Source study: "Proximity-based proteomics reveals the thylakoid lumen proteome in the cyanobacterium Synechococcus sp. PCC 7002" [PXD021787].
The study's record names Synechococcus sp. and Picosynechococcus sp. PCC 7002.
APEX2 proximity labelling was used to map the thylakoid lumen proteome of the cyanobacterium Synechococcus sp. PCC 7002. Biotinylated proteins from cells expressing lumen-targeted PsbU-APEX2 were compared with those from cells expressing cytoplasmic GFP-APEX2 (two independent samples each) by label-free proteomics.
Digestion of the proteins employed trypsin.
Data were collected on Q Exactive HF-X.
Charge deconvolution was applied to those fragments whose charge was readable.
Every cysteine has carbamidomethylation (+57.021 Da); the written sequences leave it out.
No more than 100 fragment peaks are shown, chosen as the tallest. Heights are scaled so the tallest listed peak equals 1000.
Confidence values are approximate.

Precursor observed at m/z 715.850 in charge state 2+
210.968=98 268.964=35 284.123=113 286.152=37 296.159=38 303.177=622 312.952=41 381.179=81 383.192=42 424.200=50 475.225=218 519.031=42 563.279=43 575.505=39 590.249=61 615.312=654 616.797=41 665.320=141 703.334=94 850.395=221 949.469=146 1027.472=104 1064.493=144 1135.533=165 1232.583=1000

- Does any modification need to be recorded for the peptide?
  No, there is none to report.

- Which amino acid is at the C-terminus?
  Residue: arginine (R).

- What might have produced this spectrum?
    TPPADVFIDGDQR	99%

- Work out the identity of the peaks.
  284.123 = internal PAD, 286.152 = y2-NH3, 296.159 = b3, 303.177 = y2, 383.192 = internal PADV, 475.225 = y4, 563.279 = b6-H2O, 590.249 = y5, 616.797 = y11++, 665.320 = y12++, 703.334 = y6, 850.395 = y7, 949.469 = y8, 1064.493 = y9, 1135.533 = y10, 1232.583 = y11

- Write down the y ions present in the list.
  y2, y4, y5, y6, y7, y8, y9, y10, y11 and y12.

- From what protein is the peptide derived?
  Photosystem II extrinsic protein U (psbU, P74765, Picosynechococcus sp.), residues 120 to 132.